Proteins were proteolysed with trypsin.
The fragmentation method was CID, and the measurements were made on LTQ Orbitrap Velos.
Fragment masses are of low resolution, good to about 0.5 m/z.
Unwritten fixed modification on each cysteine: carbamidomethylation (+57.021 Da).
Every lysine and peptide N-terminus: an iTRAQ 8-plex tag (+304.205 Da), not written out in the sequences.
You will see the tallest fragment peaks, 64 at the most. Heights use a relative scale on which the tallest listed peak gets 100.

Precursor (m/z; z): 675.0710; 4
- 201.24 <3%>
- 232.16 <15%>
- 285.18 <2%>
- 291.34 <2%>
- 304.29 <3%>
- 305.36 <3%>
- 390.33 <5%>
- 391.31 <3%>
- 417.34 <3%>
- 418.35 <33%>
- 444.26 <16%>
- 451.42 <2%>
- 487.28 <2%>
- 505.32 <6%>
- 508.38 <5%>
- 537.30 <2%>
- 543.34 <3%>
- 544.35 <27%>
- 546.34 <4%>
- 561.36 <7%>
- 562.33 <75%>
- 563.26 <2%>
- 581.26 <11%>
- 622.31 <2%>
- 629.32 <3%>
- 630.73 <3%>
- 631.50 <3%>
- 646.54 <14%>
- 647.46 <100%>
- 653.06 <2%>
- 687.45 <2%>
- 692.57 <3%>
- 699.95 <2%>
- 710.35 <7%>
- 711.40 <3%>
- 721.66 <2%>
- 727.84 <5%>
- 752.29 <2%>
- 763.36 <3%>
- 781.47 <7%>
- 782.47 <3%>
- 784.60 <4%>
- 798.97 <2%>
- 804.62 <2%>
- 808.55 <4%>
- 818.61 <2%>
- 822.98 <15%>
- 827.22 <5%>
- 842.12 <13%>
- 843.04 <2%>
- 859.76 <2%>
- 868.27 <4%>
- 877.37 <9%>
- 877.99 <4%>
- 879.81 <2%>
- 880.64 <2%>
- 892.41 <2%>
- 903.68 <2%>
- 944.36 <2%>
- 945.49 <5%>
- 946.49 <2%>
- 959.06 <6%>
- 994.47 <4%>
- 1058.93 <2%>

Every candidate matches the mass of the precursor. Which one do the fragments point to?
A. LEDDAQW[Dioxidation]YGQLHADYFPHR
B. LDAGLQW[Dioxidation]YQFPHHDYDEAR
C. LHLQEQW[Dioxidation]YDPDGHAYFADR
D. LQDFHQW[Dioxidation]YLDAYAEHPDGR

D fits best.

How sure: 90%
Explained peaks: {"y2 +GR": 232.16, "y4 +PD": 444.26, "y5 +H": 581.26, "y6 +E": 710.35, "y7 +A": 781.47, "y8 +Y": 944.36, "y9++ +A": 508.38, "b1 +L": 418.35, "b2 +Q": 546.34, "b4 +DF": 808.55, "b7++ +HQW[Dioxidation]": 646.54, "b8++ +Y": 727.84, "b10++ +LD": 842.12, "b12++ +AY": 959.06, "b13++ +A": 994.47, "b17+++": 822.98, "y7-H2O": 763.36, "a1": 390.33, "b11++ or y14++": 877.37, "y6 isotope": 711.40, "y7 isotope": 782.47}